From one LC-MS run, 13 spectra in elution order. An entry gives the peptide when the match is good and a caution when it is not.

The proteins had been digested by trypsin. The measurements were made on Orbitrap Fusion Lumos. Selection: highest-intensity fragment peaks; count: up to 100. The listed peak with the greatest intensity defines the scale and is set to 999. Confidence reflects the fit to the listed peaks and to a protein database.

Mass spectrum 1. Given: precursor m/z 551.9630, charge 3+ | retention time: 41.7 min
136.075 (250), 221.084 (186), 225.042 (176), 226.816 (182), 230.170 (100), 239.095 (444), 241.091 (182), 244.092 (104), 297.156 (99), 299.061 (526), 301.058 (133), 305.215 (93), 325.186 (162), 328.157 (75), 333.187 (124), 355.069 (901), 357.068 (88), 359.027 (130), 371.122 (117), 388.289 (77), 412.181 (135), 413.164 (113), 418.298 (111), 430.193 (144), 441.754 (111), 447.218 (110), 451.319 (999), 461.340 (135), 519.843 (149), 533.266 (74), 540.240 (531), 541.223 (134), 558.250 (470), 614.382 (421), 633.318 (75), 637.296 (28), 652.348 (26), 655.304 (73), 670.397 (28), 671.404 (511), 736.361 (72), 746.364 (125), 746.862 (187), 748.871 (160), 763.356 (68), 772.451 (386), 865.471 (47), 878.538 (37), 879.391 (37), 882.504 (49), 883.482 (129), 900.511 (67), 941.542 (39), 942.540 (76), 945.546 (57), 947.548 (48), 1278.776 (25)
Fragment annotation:
451.319  y1
614.382  y2
671.404  y3
772.451  y4
900.511  y5
430.193  b4
558.250  b5
655.304  b6
882.504  y5-H2O
883.482  y5-NH3
441.754  y5-H2O++
297.156  b3-H2O
412.181  b4-H2O
413.164  b4-NH3
540.240  b5-H2O
541.223  b5-NH3
637.296  b6-H2O
736.361  b7-H2O
244.092  DQ internal
325.186  QPV internal
136.075  Y immonium
305.215  cleaved tag
Peptide: QSVDQPVQTGYK(tmtpro)
Conf.: 0.99
PTMs: a TMTpro tag on K12

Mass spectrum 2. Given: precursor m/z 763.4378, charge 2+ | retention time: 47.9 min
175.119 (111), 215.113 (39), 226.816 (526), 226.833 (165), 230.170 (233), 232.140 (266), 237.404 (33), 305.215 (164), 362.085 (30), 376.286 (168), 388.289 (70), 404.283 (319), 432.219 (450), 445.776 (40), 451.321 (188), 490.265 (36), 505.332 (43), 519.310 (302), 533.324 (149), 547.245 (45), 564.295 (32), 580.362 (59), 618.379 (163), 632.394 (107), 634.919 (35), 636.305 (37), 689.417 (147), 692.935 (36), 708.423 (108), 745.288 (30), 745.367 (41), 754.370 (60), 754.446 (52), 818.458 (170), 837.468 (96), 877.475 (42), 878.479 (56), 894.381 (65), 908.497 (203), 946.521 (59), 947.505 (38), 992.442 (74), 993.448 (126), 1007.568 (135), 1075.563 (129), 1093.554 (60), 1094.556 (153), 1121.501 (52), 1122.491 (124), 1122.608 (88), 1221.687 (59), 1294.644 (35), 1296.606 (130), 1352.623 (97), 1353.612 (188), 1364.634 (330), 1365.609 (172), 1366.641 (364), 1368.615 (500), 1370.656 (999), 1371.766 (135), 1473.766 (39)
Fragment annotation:
451.321  y1
580.362  y2
708.423  y3
837.468  y4
908.497  y5
1007.568  y6
1122.608  y7
404.283  b1
519.310  b2
618.379  b3
689.417  b4
818.458  b5
946.521  b6
1075.563  b7
376.286  a1
754.446  precursor-H2O++
305.215  cleaved tag
Peptide: (tmtpro)-VDVAEQQ(deam)K(tmtpro)
Conf.: 0.99
PTMs: a TMTpro tag on the N-terminus, deamidation on Q7 and a TMTpro tag on K8

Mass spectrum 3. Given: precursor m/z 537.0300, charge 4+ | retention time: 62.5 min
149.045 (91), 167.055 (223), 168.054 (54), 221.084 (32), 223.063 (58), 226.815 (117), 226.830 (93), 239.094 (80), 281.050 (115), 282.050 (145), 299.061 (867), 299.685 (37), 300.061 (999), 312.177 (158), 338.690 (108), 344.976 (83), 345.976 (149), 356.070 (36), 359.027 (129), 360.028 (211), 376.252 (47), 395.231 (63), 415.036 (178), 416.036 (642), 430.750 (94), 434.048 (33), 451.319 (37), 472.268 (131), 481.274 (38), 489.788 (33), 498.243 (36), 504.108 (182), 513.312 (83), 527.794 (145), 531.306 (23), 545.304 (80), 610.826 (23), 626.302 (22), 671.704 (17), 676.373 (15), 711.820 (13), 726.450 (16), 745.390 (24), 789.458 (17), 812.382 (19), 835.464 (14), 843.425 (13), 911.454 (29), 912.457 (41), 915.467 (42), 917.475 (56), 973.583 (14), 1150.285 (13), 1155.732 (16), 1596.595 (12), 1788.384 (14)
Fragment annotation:
312.177  y2
498.243  y4
626.302  y5
812.382  y6
376.252  b1
513.312  b2
676.373  b3
338.690  b3++
789.458  b4
395.231  b4++
430.750  b5++
481.274  b6++
545.304  b7++
610.826  b8++
917.475  b13++
472.268  b6-H2O++
Peptide: (tmtpro)-AHYLATQMIWQAN(deam)HR
Conf.: 0.95
PTMs: a TMTpro tag on the N-terminus and deamidation on N13 | Protein's organism: Bdellovibrio bacteriovorus

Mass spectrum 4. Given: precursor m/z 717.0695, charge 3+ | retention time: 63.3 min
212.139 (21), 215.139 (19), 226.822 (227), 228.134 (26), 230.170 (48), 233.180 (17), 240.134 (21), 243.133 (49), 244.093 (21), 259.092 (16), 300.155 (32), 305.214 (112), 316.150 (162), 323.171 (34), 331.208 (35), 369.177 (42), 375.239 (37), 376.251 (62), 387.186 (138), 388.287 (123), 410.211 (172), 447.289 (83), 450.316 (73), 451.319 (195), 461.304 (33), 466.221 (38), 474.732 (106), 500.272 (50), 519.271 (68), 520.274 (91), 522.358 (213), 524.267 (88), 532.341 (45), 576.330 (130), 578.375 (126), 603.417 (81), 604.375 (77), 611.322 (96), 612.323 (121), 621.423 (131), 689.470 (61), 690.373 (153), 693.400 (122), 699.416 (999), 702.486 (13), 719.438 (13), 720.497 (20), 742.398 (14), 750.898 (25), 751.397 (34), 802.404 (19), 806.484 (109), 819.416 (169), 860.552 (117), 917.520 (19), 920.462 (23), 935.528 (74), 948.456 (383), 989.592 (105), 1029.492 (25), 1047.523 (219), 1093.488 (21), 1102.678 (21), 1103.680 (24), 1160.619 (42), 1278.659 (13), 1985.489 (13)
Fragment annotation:
451.319  y1
522.358  y2
621.423  y3
720.497  y4
860.552  y6
989.592  y7
1102.678  y8
376.251  b1
447.289  b2
576.330  b3
690.373  b4
819.416  b5
948.456  b6
1047.523  b7
1160.619  b8
603.417  y3-H2O
702.486  y4-H2O
920.462  a6
240.134  GT(-h2o)V internal
300.155  IEG internal
369.177  EGT(-h2o)V internal
305.214  cleaved tag
1103.680  y8 isotope
Peptide: (tmtpro)-AAENEEVIEGT(-h2o)VVAK(tmtpro)
Conf.: 0.80
Other candidates: (tmtpro)-AAENEEVIE(-h2o)GTVVAK(tmtpro) [0.10]
Protein's organism: Bdellovibrio bacteriovorus

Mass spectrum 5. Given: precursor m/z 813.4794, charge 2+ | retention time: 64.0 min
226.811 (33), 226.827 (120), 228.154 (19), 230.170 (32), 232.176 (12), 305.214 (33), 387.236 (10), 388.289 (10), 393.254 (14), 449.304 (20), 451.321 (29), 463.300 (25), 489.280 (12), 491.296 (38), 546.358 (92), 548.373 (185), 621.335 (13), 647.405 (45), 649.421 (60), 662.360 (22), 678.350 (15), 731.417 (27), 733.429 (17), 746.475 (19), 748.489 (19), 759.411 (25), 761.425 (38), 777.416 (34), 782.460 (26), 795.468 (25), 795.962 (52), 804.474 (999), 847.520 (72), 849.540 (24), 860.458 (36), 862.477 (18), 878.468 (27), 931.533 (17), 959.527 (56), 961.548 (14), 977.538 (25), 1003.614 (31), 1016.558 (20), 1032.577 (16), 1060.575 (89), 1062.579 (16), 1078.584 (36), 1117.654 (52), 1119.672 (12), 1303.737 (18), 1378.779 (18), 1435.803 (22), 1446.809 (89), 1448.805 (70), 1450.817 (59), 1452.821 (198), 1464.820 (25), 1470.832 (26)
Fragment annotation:
451.321  y1
548.373  y2
649.421  y3
748.489  y4
849.540  y5
1119.672  y8
621.335  b2
678.350  b3
777.416  b4
878.468  b5
977.538  b6
1078.584  b7
759.411  b4-H2O
860.458  b5-H2O
959.527  b6-H2O
1060.575  b7-H2O
804.474  precursor-H2O++
305.214  cleaved tag
Peptide: (tmtpro)-W(ox)NGVTVTPK(tmtpro)
Conf.: 0.65

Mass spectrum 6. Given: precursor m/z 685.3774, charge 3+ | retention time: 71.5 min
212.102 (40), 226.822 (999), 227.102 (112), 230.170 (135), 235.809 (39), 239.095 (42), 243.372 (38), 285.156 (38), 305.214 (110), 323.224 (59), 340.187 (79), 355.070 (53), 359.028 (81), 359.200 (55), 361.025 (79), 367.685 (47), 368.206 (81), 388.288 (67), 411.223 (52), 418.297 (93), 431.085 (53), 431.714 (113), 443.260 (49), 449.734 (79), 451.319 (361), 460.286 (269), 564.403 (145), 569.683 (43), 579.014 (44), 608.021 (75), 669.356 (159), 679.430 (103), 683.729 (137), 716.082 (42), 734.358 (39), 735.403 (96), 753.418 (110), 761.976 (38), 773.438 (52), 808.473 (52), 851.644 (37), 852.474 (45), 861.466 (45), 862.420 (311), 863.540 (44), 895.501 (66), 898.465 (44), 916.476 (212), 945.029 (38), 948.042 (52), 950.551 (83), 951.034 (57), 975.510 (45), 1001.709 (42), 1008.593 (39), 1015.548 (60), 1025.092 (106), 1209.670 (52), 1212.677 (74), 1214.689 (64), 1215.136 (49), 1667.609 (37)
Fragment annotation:
451.319  y1
564.403  y2
679.430  y3
808.473  y4
895.501  y5
1008.593  y6
734.358  b5
862.420  b7
975.510  b8
305.214  cleaved tag
Peptide: (tmtpro)-AGDDAAGLAISEN(deam)LK(tmtpro)
Conf.: 0.99
PTMs: a TMTpro tag on the N-terminus, deamidation on N13 and a TMTpro tag on K15 | Protein's organism: Bdellovibrio bacteriovorus

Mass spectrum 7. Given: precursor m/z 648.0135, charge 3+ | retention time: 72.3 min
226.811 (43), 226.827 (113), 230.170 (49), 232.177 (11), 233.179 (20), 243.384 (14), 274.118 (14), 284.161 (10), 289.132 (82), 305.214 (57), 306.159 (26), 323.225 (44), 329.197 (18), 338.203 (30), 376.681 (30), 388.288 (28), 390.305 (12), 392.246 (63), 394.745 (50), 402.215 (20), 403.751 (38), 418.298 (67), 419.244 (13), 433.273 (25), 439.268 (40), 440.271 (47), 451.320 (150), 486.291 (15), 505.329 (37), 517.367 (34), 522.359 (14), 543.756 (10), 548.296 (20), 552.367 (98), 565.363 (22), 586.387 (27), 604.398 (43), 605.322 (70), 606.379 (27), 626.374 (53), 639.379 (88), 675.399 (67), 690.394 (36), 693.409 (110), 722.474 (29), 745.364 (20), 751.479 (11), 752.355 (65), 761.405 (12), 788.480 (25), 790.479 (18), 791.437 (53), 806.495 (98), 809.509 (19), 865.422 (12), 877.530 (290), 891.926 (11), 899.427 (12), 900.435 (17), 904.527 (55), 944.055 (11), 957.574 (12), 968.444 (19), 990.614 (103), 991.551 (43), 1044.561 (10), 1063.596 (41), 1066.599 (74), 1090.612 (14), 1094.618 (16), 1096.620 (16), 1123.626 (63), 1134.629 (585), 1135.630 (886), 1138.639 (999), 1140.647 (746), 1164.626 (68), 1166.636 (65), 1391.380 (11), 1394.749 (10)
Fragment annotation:
451.320  y1
552.367  y2
722.474  y4
809.509  y5
433.273  b1
548.296  b2
605.322  b3
752.355  b4
899.427  b5
968.444  b6-H2O
305.214  cleaved tag
Peptide: (tmtpro)-QN(deam)GM(ox)FSFSGLTK(tmtpro)
Conf.: 0.90
PTMs: a TMTpro tag on the N-terminus, deamidation on N2, oxidation on M4 and a TMTpro tag on K12

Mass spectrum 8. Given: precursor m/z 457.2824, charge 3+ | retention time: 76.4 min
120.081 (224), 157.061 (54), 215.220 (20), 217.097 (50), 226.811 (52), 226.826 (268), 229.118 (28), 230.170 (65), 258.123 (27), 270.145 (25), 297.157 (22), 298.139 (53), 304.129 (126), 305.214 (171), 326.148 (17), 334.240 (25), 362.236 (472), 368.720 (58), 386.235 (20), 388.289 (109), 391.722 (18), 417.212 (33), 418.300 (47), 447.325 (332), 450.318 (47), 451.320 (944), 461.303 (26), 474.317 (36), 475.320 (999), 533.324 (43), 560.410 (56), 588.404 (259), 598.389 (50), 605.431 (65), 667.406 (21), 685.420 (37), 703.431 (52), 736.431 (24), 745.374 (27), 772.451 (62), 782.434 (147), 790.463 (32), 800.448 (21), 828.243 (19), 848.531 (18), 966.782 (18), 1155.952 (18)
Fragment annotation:
451.320  y1
598.389  y2
667.406  y3
782.434  y4
391.722  y4++
362.236  b1
475.320  b2
588.404  b3
703.431  b4
772.451  b5
685.420  b4-H2O
334.240  a1
447.325  a2
560.410  a3
217.097  S(-h2o)F internal
229.118  LD internal
298.139  LDS(-h2o) internal
120.081  F immonium
305.214  cleaved tag
Peptide: (tmtpro)-GILDS(-h2o)FK(tmtpro)
Conf.: 0.80
Other candidates: (tmtpro)-GILD(-h2o)SFK(tmtpro) [0.10]

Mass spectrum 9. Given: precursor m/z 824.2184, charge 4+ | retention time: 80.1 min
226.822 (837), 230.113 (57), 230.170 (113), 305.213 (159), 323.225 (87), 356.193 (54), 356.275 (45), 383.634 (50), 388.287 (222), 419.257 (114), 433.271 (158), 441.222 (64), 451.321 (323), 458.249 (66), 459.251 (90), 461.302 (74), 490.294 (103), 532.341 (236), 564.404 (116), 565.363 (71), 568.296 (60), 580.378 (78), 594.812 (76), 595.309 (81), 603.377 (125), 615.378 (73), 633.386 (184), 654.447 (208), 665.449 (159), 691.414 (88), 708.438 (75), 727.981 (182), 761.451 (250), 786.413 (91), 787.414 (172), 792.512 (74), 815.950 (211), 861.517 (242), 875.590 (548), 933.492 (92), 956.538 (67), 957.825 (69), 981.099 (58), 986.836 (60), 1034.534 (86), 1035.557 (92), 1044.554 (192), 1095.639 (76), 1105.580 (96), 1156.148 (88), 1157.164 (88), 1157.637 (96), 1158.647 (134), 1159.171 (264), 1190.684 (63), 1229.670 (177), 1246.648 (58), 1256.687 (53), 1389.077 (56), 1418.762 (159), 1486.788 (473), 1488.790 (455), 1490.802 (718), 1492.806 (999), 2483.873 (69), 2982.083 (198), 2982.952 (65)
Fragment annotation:
451.321  y1
564.404  y2
665.449  y3
875.590  y5
654.447  y6++
727.981  y7++
433.271  b1
532.341  b2
633.386  b3
761.451  b4
933.492  b6
1034.534  b7
1105.580  b8
615.378  b3-H2O
230.113  GTA internal
708.438  QFK(tmtpro) internal
305.213  cleaved tag
Peptide: (tmtpro)-QVTQN(deam)GTATQETFQFK(tmtpro)PLTLK(tmtpro)
Conf.: 0.98
PTMs: a TMTpro tag on the N-terminus, deamidation on N5, a TMTpro tag on K16 and a TMTpro tag on K21 | Protein's organism: Bdellovibrio bacteriovorus

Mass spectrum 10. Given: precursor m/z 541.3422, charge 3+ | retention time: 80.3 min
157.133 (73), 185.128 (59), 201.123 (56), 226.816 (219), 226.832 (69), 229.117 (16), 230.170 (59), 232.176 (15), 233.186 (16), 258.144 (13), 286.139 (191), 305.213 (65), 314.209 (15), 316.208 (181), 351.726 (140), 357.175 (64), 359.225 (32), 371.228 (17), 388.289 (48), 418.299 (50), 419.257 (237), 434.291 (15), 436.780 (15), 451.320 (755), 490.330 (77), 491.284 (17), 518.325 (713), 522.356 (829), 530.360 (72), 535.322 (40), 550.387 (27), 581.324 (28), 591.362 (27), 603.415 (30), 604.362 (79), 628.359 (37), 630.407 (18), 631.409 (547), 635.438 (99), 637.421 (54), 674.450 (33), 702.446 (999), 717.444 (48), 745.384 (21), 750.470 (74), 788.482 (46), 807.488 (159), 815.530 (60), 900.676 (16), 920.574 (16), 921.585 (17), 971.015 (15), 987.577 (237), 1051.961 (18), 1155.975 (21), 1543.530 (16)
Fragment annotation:
451.320  y1
522.356  y2
635.438  y3
750.470  y4
807.488  y5
920.574  y6
419.257  b1
518.325  b2
631.409  b3
702.446  b4
815.530  b5
987.577  b7
434.291  y1-NH3
490.330  a2
603.415  a3
674.450  a4
157.133  LA-CO internal
185.128  LA internal
201.123  DL-CO internal
229.117  DL internal
286.139  LGD internal
357.175  ALGD internal
305.213  cleaved tag
921.585  y6 isotope
Peptide: (tmtpro)-NVLALGDLAK(tmtpro)
Conf.: 0.99
PTMs: a TMTpro tag on the N-terminus and a TMTpro tag on K10

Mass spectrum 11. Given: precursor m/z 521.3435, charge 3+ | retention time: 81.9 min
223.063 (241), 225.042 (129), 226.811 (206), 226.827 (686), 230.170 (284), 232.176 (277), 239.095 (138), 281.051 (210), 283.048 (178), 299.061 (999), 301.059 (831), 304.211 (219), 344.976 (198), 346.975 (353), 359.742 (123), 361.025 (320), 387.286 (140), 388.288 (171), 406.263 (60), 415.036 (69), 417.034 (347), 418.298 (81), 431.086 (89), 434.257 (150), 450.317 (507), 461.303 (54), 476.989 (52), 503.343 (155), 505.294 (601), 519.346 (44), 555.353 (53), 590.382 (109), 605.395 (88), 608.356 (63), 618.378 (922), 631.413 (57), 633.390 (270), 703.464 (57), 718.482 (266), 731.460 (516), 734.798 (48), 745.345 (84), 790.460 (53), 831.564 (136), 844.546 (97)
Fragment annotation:
605.395  y3
718.482  y4
359.742  y4++
831.564  y5
434.257  b1
505.294  b2
618.378  b3
731.460  b4
844.546  b5
406.263  a1
590.382  a3
703.464  a4
Peptide: (tmtpro)-EAIIILT(-h2o)AK(tmtpro)
Conf.: 0.85
PTMs: a TMTpro tag on the N-terminus, dehydration on T7 and a TMTpro tag on K9 | Protein's organism: Bdellovibrio bacteriovorus

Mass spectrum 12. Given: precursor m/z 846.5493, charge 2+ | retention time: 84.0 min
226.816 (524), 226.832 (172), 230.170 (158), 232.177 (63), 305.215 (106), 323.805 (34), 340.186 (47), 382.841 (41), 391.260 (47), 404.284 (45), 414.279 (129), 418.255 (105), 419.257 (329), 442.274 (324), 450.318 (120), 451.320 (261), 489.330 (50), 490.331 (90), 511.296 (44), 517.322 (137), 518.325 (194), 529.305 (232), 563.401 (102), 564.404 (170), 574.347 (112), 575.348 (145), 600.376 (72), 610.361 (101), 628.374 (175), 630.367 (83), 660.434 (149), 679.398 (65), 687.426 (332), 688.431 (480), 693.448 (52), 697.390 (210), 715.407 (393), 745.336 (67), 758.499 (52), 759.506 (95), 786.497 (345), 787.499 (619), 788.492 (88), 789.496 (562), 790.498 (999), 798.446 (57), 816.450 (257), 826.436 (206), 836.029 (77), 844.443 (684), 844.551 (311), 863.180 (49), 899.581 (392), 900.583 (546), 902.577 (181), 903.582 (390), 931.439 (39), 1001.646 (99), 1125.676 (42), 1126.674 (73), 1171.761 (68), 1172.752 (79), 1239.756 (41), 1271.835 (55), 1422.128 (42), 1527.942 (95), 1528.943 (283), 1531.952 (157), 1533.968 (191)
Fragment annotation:
451.320  y1
564.404  y2
693.448  y3
790.498  y4
903.582  y5
1172.752  y8
1271.835  y9
419.257  b1
518.325  b2
575.348  b3
688.431  b4
787.499  b5
900.583  b6
1126.674  b8
1239.756  b9
391.260  a1
490.331  a2
660.434  a4
759.506  a5
340.186  LPE internal
305.215  cleaved tag
Peptide: (tmtpro)-NVGLVLPELK(tmtpro) selected as M+2
Conf.: 0.90
PTMs: a TMTpro tag on the N-terminus and a TMTpro tag on K10 | Protein's organism: Bdellovibrio bacteriovorus

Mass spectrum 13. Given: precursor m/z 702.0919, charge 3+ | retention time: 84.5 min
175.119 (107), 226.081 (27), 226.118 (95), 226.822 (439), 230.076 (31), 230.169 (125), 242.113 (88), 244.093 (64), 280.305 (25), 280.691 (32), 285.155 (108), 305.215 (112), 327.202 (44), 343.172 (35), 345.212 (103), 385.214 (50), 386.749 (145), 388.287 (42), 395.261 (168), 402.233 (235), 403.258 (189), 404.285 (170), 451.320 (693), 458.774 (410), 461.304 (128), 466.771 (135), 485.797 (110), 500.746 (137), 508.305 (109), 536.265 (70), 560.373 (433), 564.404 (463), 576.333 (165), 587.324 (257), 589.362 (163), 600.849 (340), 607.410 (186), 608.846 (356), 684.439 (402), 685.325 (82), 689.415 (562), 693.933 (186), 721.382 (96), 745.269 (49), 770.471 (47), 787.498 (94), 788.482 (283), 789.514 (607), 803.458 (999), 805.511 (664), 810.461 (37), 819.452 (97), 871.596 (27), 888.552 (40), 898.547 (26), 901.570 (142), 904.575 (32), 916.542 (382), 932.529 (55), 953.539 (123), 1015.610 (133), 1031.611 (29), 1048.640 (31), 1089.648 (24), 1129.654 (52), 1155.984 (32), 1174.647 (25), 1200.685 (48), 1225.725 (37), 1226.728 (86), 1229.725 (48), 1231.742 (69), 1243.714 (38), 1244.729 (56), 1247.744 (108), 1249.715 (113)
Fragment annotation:
451.320  y1
564.404  y2
805.511  y4
403.258  y4++
904.575  y5
1089.648  y7
404.285  b1
461.304  b2
560.373  b3
689.415  b4
803.458  b5
916.542  b6
1015.610  b7
1129.654  b8
1200.685  b9
787.498  y4-H2O
788.482  y4-NH3
888.552  a6
226.081  EN-H2O internal
242.113  P(ox)Q internal
244.093  EN internal
285.155  VNA internal
327.202  NLV internal
305.215  cleaved tag
Peptide: (tmtpro)-VGVENLVNAVP(ox)QLK(tmtpro)
Conf.: 0.75